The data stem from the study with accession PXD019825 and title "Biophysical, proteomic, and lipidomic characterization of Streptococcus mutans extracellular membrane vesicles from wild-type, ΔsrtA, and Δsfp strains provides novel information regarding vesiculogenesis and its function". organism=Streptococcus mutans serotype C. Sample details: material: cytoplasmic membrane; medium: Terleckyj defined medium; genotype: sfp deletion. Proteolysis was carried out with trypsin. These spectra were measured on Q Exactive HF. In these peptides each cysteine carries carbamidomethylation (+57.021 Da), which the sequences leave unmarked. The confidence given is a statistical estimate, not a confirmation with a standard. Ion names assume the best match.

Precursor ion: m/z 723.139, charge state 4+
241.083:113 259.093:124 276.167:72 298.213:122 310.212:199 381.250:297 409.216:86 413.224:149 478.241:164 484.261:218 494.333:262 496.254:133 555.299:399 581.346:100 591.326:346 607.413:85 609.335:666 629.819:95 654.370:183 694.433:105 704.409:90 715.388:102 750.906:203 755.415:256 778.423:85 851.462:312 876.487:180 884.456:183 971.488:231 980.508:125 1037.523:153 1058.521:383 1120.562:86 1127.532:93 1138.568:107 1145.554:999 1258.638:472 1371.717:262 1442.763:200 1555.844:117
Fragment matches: y2 +TR 276.167, y3 +H 413.224, y4 +A 484.261, y5 +A 555.299, y6 +V 654.370, y7 +T 755.415, y8 +E 884.456, y9 +S 971.488, y10 +S 1058.521, y11 +S 1145.554, y12 +I 1258.638, y12²⁺ 629.819, y13 +L 1371.717, y14 +A 1442.763, y15 +L 1555.844, y15²⁺ 778.423, y17²⁺ +PV 876.487, b4 409.216, b5 +S 496.254, b6 +L 609.335, b8 +IE 851.462, b9 +E 980.508, b10 +G 1037.523, b11 +T 1138.568, y11-H2O 1127.532, b5-H2O 478.241, b6-H2O 591.326, b7-H2O 704.409, b11-H2O 1120.562, b14-H2O²⁺ 715.388, b15-H2O²⁺ 750.906, int(EE-H2O) 241.083, int(EE) 259.093, int(LAL) 298.213, int(PVL) 310.212, int(PVLA) 381.250, int(PVLAL) 494.333, int(PVLALI) 607.413
Proposed sequence: HGTISLIEEGTPVLALISSSETVAAHTR
Chance of being right: 99%
Other candidates: none in contention
Mods: none
Formula: C125H209N35O43
Intensity explained: 98%
Organism: Streptococcus mutans